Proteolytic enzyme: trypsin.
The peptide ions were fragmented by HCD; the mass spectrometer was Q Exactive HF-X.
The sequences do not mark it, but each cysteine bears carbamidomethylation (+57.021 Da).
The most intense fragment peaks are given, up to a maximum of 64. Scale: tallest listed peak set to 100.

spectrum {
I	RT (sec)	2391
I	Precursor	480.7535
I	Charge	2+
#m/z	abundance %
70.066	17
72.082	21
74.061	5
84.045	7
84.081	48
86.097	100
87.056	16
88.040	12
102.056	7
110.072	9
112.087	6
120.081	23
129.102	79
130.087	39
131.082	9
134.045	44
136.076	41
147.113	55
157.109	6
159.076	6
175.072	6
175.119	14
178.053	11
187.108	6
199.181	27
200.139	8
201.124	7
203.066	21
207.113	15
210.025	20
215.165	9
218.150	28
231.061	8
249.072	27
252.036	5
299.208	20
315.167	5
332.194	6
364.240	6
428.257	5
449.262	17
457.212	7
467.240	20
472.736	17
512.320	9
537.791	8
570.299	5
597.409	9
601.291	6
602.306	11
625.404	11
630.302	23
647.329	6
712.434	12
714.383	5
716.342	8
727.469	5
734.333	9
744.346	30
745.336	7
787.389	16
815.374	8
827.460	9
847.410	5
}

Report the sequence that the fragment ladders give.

The precursor has m/z 480.7535 and charge 2+, which gives a neutral mass of 959.492 Da.

The y ions, taken from the C-terminus, build up from water plus a proton (19.018):
y1 134.045: +115.027 = D
y2 249.072: +115.027 = D
y ion 734.333: +485.261 = residues not identified by this step
y ion 847.410: +113.077 = L/I
Remaining mass between the last y ion and MH+: 113.09 = L/I

With a proton (1.007) as the starting point, the b ladder from the N-terminus reads:
b ion 512.320: +511.313 = residues not identified by this step
b ion 625.404: +113.084 = L/I
b ion 712.434: +87.030 = S
b ion 827.460: +115.026 = D
Delta (MH+ - H2O - last b): 115.03 = D

b 512.320 plus y 734.333 differs from the neutral mass plus two protons by 285.15 = a mass that would fit E + R, or V + W

That gives LL<285.15>LSDD; these steps do not settle the rest. L stands for leucine or isoleucine, which have the same mass.

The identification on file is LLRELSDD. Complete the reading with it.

The gap of 285.15 is RE, calculated 285.144.
Calculated mass 959.492 Da; observed 959.492 Da.

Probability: 0.99
Peak annotations: 134.05 y1 +D | 249.07 y2 +D | 734.33 y6 | 847.41 y7 +L | 512.32 b4 | 625.40 b5 +L | 712.43 b6 +S | 827.46 b7 +D | 231.06 y2-H2O | 199.18 a2 | 597.41 a5 | 84.05 Imm-E-H2O | 86.10 Imm-L/I | 88.04 Imm-D | 102.06 Imm-E | 112.09 Imm-R-NH3